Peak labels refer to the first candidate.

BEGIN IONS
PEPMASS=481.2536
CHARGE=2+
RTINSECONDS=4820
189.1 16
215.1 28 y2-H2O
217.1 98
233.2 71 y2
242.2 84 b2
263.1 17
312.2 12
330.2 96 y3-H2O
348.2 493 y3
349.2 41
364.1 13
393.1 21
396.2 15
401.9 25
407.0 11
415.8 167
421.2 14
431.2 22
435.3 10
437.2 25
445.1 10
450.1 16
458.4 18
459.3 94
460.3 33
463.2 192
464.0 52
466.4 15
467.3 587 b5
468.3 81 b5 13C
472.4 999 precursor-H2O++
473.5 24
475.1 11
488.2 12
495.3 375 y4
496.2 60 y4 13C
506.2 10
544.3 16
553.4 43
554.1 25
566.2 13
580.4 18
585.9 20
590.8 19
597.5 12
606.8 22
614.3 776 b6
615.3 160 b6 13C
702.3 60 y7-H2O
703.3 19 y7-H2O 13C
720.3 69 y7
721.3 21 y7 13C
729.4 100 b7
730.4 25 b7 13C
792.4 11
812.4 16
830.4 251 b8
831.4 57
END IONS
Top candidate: IQPGAFDTL
Estimated probability: 99%
Mods: none
Elemental formula: C44H68N10O14
Calculated mass: 960.4916 Da
Matched intensity: 77%
Cleavages seen: 5 of 8
Protein's organism: Homo sapiens
Neutral mass: 960.493 Da
Peptide ends: one end was not made by the enzyme

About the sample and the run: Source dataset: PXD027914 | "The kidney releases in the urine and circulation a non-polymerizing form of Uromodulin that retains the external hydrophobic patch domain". Taxonomy: Homo sapiens. Digestion protease: chymotrypsin. Note that fragmentation was by CID. MS2 resolution: low (0.5 m/z tolerance).